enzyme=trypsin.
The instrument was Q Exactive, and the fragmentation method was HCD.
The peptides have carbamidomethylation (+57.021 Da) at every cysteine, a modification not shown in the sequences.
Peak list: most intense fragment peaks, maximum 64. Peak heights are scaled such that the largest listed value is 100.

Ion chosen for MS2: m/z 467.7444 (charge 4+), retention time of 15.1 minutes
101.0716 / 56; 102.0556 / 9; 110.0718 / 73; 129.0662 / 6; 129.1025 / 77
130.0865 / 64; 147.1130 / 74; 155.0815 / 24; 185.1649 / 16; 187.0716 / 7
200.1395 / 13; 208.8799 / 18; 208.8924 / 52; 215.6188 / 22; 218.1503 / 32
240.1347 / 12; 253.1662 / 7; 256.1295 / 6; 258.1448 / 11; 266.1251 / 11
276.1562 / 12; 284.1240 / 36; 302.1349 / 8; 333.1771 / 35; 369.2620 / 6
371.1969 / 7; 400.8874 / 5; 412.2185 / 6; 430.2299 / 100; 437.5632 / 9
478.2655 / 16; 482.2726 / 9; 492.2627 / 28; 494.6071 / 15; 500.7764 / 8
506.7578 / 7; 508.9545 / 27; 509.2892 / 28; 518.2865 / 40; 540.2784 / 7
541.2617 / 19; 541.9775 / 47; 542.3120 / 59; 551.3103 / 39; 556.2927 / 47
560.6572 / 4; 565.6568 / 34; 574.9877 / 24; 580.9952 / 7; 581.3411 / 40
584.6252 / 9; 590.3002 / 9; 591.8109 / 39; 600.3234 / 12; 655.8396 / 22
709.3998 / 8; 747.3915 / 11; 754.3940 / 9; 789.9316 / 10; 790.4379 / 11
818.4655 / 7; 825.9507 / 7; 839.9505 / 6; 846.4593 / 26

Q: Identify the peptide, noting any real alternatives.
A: VLRPDQHHQAQQPGEK - firm

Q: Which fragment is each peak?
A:
101.07  imm Q
102.06  imm E
110.07  imm H
129.10  y1-H2O
130.09  y1-NH3
147.11  y1
155.08  internal PG
185.16  a2
187.07  internal GE
215.62  y4++
258.14  y2-H2O
266.13  internal QH
276.16  y2
284.12  internal PGE
333.18  y3
369.26  b3
371.20  b9+++
412.22  y4-H2O
430.23  y4
437.56  b11+++
482.27  internal LRPD
492.26  b8++
540.28  y5-H2O
541.26  y5-NH3
556.29  b9++
581.34  b5
590.30  y15+++
591.81  b10++
655.84  b11++
709.40  b6
818.47  a7
846.46  b7

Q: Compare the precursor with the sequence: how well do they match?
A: m/z calculated: 467.7435. Resulting error: +1.9 ppm.

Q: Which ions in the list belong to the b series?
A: b3, b5, b6, b7, b8, b9, b10 and b11.

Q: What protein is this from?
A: Uncharacterized protein (BOX15_Mlig003528g1, A0A267ETU6), residues 283 to 298; it is shared, with other genes numbering 2.